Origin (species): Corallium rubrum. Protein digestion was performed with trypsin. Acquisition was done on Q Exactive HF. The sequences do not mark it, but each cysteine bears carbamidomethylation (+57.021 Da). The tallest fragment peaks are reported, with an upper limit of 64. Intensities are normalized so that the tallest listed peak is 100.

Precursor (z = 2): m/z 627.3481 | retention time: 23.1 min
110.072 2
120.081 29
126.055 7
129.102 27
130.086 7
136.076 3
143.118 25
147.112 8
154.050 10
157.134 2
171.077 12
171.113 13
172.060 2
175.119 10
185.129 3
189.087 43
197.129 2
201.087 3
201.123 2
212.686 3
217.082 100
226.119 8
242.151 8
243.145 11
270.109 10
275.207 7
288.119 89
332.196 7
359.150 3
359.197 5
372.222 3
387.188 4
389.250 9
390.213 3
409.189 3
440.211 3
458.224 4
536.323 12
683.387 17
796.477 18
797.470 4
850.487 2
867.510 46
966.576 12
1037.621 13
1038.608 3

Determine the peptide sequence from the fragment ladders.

At charge 2+, a precursor m/z of 627.3481 gives a neutral mass of 1252.682 Da.

Reading the y ions from the C-terminus, with water plus a proton (19.018) as the start:
y1 147.112: +128.094 = K
y2 275.207: +128.095 = K
y3 389.250: +114.043 = N
y4 536.323: +147.073 = F
y5 683.387: +147.064 = F
y6 796.477: +113.090 = L/I
y7 867.510: +71.033 = A
y8 966.576: +99.066 = V
y9 1037.621: +71.045 = A
From the last y ion to the intact peptide (MH+): 216.07 = tentatively D + T, or E + S, order unknown

b ladder (N-terminus first), start = proton (1.007):
b2 217.082: +216.075 = tentatively D + T, or E + S, order unknown
b3 288.119: +71.037 = A
b4 387.188: +99.069 = V
b5 458.224: +71.036 = A

Putting the steps together: {216.075}AVALFFNKK. This is not a full sequence. Leu and Ile weigh the same, so both are written L.

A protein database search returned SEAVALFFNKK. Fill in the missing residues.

216.075 = SE (calculated 216.075)
Calculated mass 1252.682 Da; observed 1252.682 Da.

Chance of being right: 0.99
Interpreted peaks:
m/z 147.112: y1
m/z 275.207: y2
m/z 389.250: y3
m/z 536.323: y4
m/z 683.387: y5
m/z 796.477: y6
m/z 867.510: y7
m/z 966.576: y8
m/z 1037.621: y9
m/z 217.082: b2
m/z 288.119: b3
m/z 387.188: b4
m/z 458.224: b5
m/z 129.102: y1-H2O
m/z 130.086: y1-NH3
m/z 372.222: y3-NH3
m/z 850.487: y7-NH3
m/z 270.109: b3-H2O
m/z 440.211: b5-H2O
m/z 189.087: a2
m/z 143.118: internal AV-CO
m/z 157.134: internal AL-CO
m/z 171.113: internal AV
m/z 185.129: internal AL
m/z 201.087: internal EA
m/z 242.151: internal AVA
m/z 243.145: internal NK
m/z 332.196: internal ALF
m/z 390.213: internal FNK
m/z 409.189: internal FFN
m/z 120.081: Imm-F